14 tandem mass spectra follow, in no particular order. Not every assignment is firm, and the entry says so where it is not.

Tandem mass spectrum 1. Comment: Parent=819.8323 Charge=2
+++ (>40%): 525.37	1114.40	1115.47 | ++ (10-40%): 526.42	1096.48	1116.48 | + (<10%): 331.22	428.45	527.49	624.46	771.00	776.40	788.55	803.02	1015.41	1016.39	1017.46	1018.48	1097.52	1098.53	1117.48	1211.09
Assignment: unknown
Precursor neutral mass: 1637.650 Da

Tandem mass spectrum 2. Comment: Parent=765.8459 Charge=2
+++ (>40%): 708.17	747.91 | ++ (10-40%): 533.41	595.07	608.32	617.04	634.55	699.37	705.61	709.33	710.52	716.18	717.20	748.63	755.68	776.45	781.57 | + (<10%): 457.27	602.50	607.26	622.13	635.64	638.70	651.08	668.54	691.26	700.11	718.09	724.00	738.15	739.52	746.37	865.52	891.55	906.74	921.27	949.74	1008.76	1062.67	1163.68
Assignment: LSS[+79.9663]TNGDAATGTVTR
Posterior probability: 40%
Competing matches: LSST[+79.9663]NGDAATGTVTR (confidence 35%); LS[+79.9663]STNGDAATGTVTR (confidence 20%)
Precursor neutral mass: 1529.677 Da
Ion assignments (top candidate):
533.41	y5
617.04	y13-98^2
634.55	y6
635.64	y6 isotope
705.61	y7
776.45	y8
891.55	y9
1062.67	y11
1163.68	y12

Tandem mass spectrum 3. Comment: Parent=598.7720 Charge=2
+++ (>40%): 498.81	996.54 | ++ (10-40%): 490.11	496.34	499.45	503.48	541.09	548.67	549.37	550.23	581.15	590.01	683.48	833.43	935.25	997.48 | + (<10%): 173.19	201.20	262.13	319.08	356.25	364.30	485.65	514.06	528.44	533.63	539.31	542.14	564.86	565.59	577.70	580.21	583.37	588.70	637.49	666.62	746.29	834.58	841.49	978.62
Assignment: TVYS[+79.9663]YIQSR
Posterior probability: 60%
Competing matches: TVYSY[+79.9663]IQSR (confidence 30%); TVYSYIQS[+79.9663]R (confidence 10%)
Precursor neutral mass: 1195.529 Da
Ion assignments (top candidate):
173.19	a2
201.20	b2
262.13	y2
364.30	b3
498.81	y7^2
503.48	y4
548.67	y8^2
550.23	parent-98^2
590.01	parent-18^2
833.43	y6
834.58	y6 isotope
935.25	b7
978.62	y7-18
996.54	y7

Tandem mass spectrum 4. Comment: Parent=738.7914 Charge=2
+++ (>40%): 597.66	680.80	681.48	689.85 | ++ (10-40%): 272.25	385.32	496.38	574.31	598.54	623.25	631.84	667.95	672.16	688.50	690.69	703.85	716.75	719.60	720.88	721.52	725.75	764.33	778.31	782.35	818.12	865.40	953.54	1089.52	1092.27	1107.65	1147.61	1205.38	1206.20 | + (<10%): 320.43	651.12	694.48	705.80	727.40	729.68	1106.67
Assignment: AAAS[+79.9663]SGSST[+79.9663]PDLPR
Posterior probability: 30%
Competing matches: AAASSGS[+79.9663]ST[+79.9663]PDLPR (confidence 30%); AAASS[+79.9663]GSST[+79.9663]PDLPR (confidence 25%); AAASSGS[+79.9663]S[+79.9663]TPDLPR (confidence 5%)
Precursor neutral mass: 1475.568 Da
Ion assignments (top candidate):
272.25	y2
385.32	y3
496.38	y9-18^2
667.95	y12^2
689.85	parent-98^2
729.68	parent-18^2
778.31	y6
782.35	b9-98
865.40	y7
1092.27	b11
1205.38	b12
1206.20	b12 isotope

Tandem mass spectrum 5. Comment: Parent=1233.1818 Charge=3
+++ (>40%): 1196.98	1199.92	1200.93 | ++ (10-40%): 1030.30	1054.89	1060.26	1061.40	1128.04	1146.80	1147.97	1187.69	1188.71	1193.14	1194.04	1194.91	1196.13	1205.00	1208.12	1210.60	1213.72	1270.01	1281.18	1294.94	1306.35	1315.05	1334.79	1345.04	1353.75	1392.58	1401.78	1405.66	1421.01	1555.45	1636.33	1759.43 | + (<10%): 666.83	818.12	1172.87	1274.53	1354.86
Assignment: unknown
Precursor neutral mass: 3696.524 Da

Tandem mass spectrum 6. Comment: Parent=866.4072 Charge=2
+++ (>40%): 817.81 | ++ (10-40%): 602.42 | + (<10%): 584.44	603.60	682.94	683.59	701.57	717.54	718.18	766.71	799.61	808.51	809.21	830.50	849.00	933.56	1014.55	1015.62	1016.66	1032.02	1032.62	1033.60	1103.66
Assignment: SLS[+79.9663]FNSWEVPKETK
Posterior probability: 80%
Competing matches: S[+79.9663]LSFNSWEVPKETK (confidence 15%)
Precursor neutral mass: 1730.800 Da
Ion assignments (top candidate):
602.42	y5
603.60	y5 isotope
682.94	y11^2
701.57	y6
717.54	y12-98^2
766.71	y12^2
817.81	parent-98^2
933.56	b8-98
1014.55	b8-17
1015.62	b8-17 isotope
1032.62	b9-98
1033.60	b9-98 isotope

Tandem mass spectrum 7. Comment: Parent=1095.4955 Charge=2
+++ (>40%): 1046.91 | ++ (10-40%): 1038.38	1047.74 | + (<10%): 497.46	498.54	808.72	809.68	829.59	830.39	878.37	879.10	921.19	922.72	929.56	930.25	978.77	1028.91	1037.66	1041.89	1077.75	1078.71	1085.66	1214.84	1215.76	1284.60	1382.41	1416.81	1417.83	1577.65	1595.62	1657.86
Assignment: FSTVGS[+79.9663]DSDEYNPTLPKPR
Posterior probability: 75%
Competing matches: FSTVGSDS[+79.9663]DEYNPTLPKPR (confidence 10%); FST[+79.9663]VGSDSDEYNPTLPKPR (confidence 5%)
Precursor neutral mass: 2188.976 Da
Ion assignments (top candidate):
497.46	y4
498.54	y4 isotope
808.72	y7
809.68	y7 isotope
878.37	b9-98
922.72	y8
978.77	y17^2
1046.91	parent-98^2
1214.84	y10
1215.76	y10 isotope
1284.60	b12-98
1382.41	b12
1416.81	y12
1417.83	y12 isotope
1657.86	y15-98

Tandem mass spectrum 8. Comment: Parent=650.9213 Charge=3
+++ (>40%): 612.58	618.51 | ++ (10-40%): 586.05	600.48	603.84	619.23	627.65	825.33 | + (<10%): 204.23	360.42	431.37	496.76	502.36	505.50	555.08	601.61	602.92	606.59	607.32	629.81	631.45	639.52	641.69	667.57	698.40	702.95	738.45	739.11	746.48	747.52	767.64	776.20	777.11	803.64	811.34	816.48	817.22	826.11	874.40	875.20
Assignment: S[+79.9663]GRTSEPNS[+79.9663]EDEAAGVGK
Posterior probability: 45%
Competing matches: SGRTS[+79.9663]EPNS[+79.9663]EDEAAGVGK (confidence 30%); SGRT[+79.9663]SEPNS[+79.9663]EDEAAGVGK (confidence 20%)
Precursor neutral mass: 1949.742 Da
Ion assignments (top candidate):
204.23	y2
360.42	y4
431.37	y5
502.36	y6
600.48	b6-98
601.61	b6-98 isotope
618.51	parent-98^3
627.65	y12^2
631.45	y7
698.40	b6
746.48	y8
776.20	b15-98^2
874.40	b16^2

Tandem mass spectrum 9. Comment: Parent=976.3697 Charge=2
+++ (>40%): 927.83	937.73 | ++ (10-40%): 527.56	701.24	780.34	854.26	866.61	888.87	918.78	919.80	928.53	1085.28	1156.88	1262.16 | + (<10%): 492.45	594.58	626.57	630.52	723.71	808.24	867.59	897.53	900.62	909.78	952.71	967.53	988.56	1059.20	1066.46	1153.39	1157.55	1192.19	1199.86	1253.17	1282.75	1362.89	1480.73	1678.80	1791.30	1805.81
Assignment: ASSQES[+79.9663]ESEASGETSEEK
Posterior probability: 40%
Competing matches: ASS[+79.9663]QESESEASGETSEEK (confidence 40%); AS[+79.9663]SQESESEASGETSEEK (confidence 15%)
Precursor neutral mass: 1950.725 Da
Ion assignments (top candidate):
492.45	y4
701.24	b7-98
854.26	y15^2
866.61	y8
867.59	y8 isotope
897.53	y16^2
927.83	parent-98^2
937.73	y9
967.53	parent-18^2
988.56	b10-98
1066.46	y10
1153.39	y11
1282.75	y12
1362.89	b14-98
1480.73	y14-98
1805.81	b17

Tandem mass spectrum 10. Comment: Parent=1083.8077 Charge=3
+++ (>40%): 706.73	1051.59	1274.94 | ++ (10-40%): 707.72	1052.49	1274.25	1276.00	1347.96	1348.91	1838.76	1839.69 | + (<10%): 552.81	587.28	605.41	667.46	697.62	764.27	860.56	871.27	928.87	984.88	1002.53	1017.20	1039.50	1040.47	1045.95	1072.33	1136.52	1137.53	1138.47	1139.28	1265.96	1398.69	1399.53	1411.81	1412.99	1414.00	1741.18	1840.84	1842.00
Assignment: unidentified
Precursor neutral mass: 3248.401 Da

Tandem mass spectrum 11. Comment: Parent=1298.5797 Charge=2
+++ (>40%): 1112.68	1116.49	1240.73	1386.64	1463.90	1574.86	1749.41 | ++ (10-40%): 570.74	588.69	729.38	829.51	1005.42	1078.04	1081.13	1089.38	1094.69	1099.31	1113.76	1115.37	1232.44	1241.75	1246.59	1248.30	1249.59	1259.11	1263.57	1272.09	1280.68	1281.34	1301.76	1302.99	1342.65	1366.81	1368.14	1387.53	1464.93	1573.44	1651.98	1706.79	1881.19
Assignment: no confident match
Precursor neutral mass: 2595.145 Da

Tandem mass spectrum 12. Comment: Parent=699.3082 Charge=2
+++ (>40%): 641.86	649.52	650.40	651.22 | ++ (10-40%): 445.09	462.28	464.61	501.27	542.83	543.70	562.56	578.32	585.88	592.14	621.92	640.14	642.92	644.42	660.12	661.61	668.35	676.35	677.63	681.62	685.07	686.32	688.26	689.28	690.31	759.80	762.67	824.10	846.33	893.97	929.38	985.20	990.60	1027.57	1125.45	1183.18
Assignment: NTGPVS[+79.9663]TQAASER
Posterior probability: 90%
Competing matches: NTGPVST[+79.9663]QAASER (confidence 10%)
Molecular formula: C52H89N18O25P; Precursor mass error: +2.5 ppm; Precursor neutral mass: 1396.602 Da
Ion assignments (top candidate):
462.28	y4
592.14	y11^2
644.42	y6-17
661.61	y6
929.38	y8
1027.57	y10-98
1125.45	y10

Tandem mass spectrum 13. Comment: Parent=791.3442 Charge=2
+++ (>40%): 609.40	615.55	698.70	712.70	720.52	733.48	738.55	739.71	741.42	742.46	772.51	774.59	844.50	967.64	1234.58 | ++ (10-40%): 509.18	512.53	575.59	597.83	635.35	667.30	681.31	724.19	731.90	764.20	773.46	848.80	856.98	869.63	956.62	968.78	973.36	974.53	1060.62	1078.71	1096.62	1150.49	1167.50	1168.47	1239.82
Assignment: NASAAAETQEPTS[+79.9663]PK
Posterior probability: 90%
Competing matches: NASAAAETQEPT[+79.9663]SPK (confidence 5%)
Molecular formula: C61H101N18O29P; Precursor mass error: +1.2 ppm; Precursor neutral mass: 1580.674 Da
Ion assignments (top candidate):
512.53	y4
609.40	y5
615.55	b7
738.55	y6
844.50	b9
869.63	y8-98
956.62	b10-17
967.64	y8
968.78	y8 isotope
973.36	b10
1078.71	y9-18
1096.62	y9
1150.49	y10-17
1167.50	y10
1168.47	y10 isotope

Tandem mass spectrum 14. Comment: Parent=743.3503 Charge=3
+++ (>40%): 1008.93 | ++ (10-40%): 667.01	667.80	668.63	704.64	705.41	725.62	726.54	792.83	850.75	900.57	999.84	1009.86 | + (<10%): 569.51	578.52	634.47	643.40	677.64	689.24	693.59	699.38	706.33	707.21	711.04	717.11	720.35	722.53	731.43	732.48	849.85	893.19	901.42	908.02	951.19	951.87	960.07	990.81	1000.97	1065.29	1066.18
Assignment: none found
Precursor neutral mass: 2227.029 Da

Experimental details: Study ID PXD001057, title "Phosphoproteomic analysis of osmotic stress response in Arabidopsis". The analysed material came from Arabidopsis thaliana. The study identifies Arabidopsis proteins whose phosphorylation changes quickly after hyperosmotic stress (5 min of 0.3 M mannitol). Discovery runs used reciprocal 15N metabolic labeling, each run mixing a treated and a control sample. SCX fractions of the soluble fraction were TiO2-enriched and analysed on an LTQ Orbitrap; targeted SRM validation was done separately. Seedlings grown in liquid culture 10 d with 14N or 15N nitrogen; mixed 1:1 (treated/control); soluble proteins methanol/chloroform precipitated, trypsin digested, SCX fractionated, TiO2 phosphopeptide enrichment, LC-MS/MS on LTQ Orbitrap. Mass spectrometer: LTQ Orbitrap. Fragments were measured at unit resolution, so match them within 0.5 m/z.